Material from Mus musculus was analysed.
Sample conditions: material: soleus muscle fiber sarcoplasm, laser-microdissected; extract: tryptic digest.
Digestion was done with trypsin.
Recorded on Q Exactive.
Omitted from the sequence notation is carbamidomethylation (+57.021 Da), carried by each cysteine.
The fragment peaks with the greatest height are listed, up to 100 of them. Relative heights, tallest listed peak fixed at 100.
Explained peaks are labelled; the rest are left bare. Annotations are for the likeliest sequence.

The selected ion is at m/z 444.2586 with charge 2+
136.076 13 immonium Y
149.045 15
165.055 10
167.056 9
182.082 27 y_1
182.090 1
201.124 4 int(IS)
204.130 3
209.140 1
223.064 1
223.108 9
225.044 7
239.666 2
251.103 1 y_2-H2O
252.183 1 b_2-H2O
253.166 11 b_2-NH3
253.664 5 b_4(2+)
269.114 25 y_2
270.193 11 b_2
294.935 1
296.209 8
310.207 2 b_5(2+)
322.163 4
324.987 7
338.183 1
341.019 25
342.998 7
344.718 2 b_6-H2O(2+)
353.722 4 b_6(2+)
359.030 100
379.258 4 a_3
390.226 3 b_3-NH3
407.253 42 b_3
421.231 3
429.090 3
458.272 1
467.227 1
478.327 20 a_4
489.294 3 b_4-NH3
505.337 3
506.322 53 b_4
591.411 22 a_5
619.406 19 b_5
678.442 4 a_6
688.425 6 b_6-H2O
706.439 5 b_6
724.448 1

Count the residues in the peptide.
7 amino acid residues.

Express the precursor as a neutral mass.
Computed: 886.503 Da. Method: (m/z − 1.00728) × 2.

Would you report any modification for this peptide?
No, there is none to report.

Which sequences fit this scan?
IRHVISY
Certainty: 98%

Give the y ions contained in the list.
y1 and y2.